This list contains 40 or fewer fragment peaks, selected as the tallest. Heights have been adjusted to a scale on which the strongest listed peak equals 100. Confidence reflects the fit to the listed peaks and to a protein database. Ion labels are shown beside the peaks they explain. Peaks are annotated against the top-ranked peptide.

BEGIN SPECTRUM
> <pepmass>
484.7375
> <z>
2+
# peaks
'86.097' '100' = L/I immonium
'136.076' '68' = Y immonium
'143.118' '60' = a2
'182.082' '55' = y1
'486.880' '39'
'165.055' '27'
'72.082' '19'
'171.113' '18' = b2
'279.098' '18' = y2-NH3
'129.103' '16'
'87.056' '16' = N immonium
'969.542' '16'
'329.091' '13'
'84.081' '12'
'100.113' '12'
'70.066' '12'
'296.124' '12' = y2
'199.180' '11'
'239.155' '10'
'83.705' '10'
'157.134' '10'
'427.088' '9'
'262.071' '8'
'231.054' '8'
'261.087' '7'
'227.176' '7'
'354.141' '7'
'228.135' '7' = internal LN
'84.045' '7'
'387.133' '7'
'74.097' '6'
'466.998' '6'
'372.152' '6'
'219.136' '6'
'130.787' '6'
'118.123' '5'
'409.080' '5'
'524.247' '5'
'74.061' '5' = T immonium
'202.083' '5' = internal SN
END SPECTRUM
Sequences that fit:
* GLSNSTLNY - 90%
Calculated monoisotopic mass: 967.4611 Da
Mass error: -0.6 ppm
Matched intensity: 54%
Protein match: LIM domain-binding protein 1 (LDB1, Q86U70)
Residues: 234-242
Taxon: Homo sapiens
Order taken from the database: G1-L2, S3-L7

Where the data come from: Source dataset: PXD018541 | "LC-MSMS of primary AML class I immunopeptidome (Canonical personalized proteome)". Source organism: Homo sapiens. Experimental condition: material: leukemic blasts; clinical group: acute myeloid leukemia; extract: MHC class I peptides. Data were acquired on peptides that had not been treated with a protease. Data were collected on Q Exactive HF.